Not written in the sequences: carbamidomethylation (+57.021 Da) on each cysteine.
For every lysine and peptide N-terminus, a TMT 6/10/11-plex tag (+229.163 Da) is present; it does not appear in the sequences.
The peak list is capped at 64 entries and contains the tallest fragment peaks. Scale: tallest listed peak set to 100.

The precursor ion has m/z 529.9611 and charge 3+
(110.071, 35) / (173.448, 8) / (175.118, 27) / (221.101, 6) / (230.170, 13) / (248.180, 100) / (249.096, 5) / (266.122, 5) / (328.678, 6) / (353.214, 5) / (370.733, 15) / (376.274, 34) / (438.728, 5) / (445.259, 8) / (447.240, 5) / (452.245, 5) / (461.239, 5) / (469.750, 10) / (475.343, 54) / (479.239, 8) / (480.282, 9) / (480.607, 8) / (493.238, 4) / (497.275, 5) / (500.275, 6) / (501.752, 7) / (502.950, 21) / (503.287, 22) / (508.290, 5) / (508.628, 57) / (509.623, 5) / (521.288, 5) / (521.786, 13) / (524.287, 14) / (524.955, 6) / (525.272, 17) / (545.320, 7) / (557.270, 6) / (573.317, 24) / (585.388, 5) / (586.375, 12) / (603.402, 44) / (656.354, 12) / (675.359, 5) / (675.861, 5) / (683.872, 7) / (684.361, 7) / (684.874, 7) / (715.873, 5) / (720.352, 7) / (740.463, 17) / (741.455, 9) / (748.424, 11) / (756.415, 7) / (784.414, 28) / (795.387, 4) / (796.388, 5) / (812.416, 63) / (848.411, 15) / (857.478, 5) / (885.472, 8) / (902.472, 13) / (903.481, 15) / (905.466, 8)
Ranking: {"TNQM[Oxidation]QHQVK": 0.99}
Precursor mass error: +0.6 ppm
Explained intensity: 45%
Neutral mass: 1586.861 Da
Residues whose order the peaks leave open: T1-N2
Identified fragments:
- 110.071: imm H
- 230.170: whole tag
- 370.733: y4^2
- 376.274: y1
- 445.259: b2
- 475.343: y2
- 493.238: b6^2
- 508.628: precursor-CH4SO^3
- 524.287: precursor-NH3^3
- 545.320: a3
- 557.270: b7^2
- 573.317: b3
- 585.388: y3-H2O
- 586.375: y3-NH3
- 603.402: y3
- 656.354: b4-CH4SO
- 720.352: b4
- 740.463: y4
- 784.414: b5-CH4SO
- 848.411: b5

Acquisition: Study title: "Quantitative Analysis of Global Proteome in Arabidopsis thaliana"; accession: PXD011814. Derived from Arabidopsis thaliana. The peptides result from digestion with trypsin. Note that the data were acquired on Q Exactive with HCD fragmentation.